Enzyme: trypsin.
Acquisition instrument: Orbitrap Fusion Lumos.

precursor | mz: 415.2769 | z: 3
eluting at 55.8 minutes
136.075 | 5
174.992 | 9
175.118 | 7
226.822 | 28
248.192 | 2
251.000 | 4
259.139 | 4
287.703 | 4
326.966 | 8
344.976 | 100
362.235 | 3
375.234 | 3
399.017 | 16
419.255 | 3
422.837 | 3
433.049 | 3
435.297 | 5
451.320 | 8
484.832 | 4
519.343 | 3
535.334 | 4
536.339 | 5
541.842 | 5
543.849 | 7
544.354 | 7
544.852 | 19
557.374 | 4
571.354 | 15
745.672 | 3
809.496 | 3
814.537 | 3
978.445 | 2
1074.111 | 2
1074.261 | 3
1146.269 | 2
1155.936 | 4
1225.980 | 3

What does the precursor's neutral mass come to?
1242.809 Da, found by subtracting 1.00728 from the m/z and multiplying the difference by 3.

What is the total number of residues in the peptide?
8 residues long.

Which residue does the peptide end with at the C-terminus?
That is arginine (R).

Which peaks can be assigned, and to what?
175.118 is y(1), 375.234 is y(3), 571.354 is y(5), 287.703 is b(2) 2+, 435.297 is b(5) 2+, 484.832 is b(6) 2+, 259.139 is y(2)-NH3, 809.496 is y(7)-NH3, 557.374 is b(2)-NH3

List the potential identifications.
[+304.2071]-LRVPVVTR [99%]

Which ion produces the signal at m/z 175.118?
The peak at m/z 175.118 is y(1): the last residue (R), charge 1+.